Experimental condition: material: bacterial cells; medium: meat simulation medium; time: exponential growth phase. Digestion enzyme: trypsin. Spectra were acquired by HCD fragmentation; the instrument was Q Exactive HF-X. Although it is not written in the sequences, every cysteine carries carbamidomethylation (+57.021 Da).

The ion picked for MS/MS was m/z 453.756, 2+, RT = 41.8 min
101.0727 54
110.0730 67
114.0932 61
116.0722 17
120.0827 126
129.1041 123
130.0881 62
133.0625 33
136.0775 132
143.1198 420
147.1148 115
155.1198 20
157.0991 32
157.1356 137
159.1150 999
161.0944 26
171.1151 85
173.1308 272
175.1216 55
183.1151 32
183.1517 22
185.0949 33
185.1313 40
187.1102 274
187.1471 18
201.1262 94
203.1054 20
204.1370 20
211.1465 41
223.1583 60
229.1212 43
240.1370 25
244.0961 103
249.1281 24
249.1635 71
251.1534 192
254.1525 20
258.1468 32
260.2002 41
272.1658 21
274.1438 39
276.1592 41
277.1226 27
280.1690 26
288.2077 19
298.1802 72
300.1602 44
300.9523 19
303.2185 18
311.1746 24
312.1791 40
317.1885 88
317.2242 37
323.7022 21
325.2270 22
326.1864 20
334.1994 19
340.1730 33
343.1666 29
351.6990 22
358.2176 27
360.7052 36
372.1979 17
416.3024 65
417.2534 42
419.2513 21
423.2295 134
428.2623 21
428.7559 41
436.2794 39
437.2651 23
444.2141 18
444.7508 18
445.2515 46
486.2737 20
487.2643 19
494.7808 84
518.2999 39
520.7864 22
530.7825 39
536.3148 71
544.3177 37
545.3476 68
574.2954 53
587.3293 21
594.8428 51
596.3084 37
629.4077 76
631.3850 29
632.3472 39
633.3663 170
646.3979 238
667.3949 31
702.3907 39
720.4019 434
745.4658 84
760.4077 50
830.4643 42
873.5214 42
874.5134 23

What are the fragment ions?
147.1148 (y1 +K); 276.1592 (y2 +E); 423.2295 (y3 +F); 536.3148 (y4 +L); 633.3663 (y5 +P); 317.1885 (y5(2+)); 720.4019 (y6 +S); 360.7052 (y6(2+)); 187.1102 (b2 +SV); 274.1438 (b3 +S); 129.1041 (y1-18); 130.0881 (y1-17); 258.1468 (y2-18); 518.2999 (y4-18); 702.3907 (y6-18); 351.6990 (y6-18(2+)); 159.1150 (a2); 444.7508 (p-18(2+)); 280.1690 (int(SPL-18)); 298.1802 (int(SPL)); 358.2176 (int(PLF)); 445.2515 (int(SPLF)); 487.2643 (int(PLFE)); 120.0827 (imm. F)

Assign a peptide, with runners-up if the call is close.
{"SVSPLFEK": 0.99}
Looks chimeric with: GLTVDQVTELRK, charge 3, m/z 453.60; its peaks: 171.1151 (b2); 272.1658 (b3); 303.2185 (y2); 416.3024 (y3); 545.3476 (y4); 646.3979 (y5); 745.4658 (y6); 873.5214 (y7)